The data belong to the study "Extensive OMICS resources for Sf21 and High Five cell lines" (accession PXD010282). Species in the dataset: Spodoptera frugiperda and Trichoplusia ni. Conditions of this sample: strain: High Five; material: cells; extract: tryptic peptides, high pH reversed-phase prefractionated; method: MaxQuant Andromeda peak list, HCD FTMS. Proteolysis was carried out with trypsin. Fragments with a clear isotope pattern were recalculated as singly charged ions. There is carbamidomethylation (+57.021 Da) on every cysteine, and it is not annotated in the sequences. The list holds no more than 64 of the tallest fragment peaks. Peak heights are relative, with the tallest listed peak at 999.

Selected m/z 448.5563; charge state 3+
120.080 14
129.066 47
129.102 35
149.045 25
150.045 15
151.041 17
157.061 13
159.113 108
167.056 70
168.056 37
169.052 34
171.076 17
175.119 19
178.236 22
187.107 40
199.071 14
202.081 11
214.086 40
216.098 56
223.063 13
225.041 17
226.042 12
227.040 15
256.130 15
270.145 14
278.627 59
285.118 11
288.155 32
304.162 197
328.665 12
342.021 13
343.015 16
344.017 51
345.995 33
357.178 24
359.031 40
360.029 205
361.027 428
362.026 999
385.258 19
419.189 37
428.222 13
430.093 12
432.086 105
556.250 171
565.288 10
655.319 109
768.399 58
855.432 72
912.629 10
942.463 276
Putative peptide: TNSVSSLVHDER
Confidence: 99%
Modified residues: none
Elemental formula: C54H90N18O22
Precursor error: -0.5 ppm
Share of listed intensity explained: 31%
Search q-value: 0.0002
Ion assignments:
- 175.119: y1+
- 304.162: y2+
- 419.189: y3+
- 556.250: y4+
- 278.627: y4++
- 655.319: y5+
- 768.399: y6+
- 855.432: y7+
- 428.222: y7++
- 942.463: y8+
- 216.098: b2+
- 199.071: b2-NH3+
- 285.118: b3-H2O+
- 270.145: internal SSL-H2O
- 288.155: internal SSL